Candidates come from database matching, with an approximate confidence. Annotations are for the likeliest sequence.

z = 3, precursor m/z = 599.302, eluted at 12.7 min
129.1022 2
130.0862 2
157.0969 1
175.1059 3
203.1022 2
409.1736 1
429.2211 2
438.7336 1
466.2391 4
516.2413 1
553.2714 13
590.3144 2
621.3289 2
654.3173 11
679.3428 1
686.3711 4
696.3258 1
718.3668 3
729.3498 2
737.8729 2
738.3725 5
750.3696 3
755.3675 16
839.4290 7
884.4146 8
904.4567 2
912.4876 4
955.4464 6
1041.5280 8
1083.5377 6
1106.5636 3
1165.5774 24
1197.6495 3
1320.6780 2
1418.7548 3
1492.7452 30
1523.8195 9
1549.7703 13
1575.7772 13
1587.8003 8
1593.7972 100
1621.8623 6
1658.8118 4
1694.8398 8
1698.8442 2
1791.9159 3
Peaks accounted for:
a_2 175.11
b_2 203.10
internal TSGY 409.17
internal TGNR 429.22
y_4 466.24
y_5 553.27
y_6 654.32
y_13²⁺ 718.37
y_14-H2O²⁺ 737.87
y_7 755.37
y_8 884.41
b_9 912.49
y_9 955.45
b_10 1041.53
y_11 1165.58
y_14 1492.75
y_15-H2O 1575.78
y_15 1593.80
y_16 1694.84
Plausible peptides:
1) TTTGNRPLAETTSGYAR | confident, 99%
Chemical formula: C74H122N24O28
Bond coverage: 11 of 16
Neutral mass: 1794.884 Da
Order not shown by the fragments: N5-R6, P7-L8, G14-R17

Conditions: The sample derives from Chlamydomonas reinhardtii. Experimental condition: material: cells, membrane-enriched pellet; treatment: control (UV-B blocked); time: 16 h; medium: High Salt Medium. The proteins underwent trypsin digestion. Instrument used: Q Exactive HF.